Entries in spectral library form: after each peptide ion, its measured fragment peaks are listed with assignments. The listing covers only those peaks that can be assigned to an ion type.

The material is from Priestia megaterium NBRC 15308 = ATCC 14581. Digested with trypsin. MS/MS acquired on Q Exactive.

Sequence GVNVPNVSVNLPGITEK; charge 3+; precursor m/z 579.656
129.102	85	a2
130.087	11	y1-NH3
147.112	29	y1
157.097	36	b2
271.140	52	b3
342.213	15	a4
353.182	28	b4-NH3
370.210	11	b4
377.204	21	y3
547.312	11	y5
644.362	100	y6
871.480	16	y8
Conf.: 0.99